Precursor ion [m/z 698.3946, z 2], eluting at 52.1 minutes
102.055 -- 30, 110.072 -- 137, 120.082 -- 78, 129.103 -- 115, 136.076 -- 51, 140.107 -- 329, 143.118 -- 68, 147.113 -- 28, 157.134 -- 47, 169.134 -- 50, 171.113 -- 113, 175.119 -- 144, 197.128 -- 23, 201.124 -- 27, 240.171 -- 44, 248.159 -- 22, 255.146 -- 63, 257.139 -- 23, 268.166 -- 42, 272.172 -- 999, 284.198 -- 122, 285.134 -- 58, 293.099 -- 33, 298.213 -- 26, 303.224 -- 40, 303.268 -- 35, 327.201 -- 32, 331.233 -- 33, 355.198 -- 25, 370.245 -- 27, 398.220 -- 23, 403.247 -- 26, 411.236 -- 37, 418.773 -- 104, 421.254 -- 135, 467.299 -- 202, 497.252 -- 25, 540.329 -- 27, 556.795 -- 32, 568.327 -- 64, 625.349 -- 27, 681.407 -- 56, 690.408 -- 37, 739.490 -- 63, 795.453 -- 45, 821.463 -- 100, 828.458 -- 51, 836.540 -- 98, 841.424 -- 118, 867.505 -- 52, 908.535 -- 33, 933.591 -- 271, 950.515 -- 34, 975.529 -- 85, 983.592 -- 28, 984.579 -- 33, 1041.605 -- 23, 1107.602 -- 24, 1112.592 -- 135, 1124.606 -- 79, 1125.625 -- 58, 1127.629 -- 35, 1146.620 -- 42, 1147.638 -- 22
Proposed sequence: VK[+56.0262]HFLNITDPR, fairly high, 90%
Modifications: propionylation on K2; Calculated mass: 1394.7670 Da; Precursor error: +5.5 ppm; Intensity explained: 47%; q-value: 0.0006; Organism: Homo sapiens; Observed mass: 1394.775 Da; Order not shown by the fragments: V1-K2, T8-D9
Interpreted peaks:
y1	175.12
y2	272.17
y7	828.46
y8	975.53
y9	1112.59
y9^2	556.80
b2	284.20
b3	421.25
b4	568.33
b5	681.41
b6	795.45
b7	908.54
b9	1124.61
y2-NH3	255.15
b3-H2O	403.25
a4	540.33
internal HF-CO	257.14
internal HF	285.13
internal HFL	398.22
H immonium	110.07
F immonium	120.08

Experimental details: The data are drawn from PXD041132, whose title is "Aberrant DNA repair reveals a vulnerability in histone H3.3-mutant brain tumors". This one is from Homo sapiens. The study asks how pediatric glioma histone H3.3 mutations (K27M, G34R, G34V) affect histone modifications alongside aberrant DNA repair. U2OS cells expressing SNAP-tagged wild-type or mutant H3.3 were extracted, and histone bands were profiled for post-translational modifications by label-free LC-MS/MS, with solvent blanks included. Conditions of this sample: strain: U2OS; material: cells (histone gel bands from total extract). Peptides were produced with trypsin as the protease. Acquired on Q Exactive HF with HCD.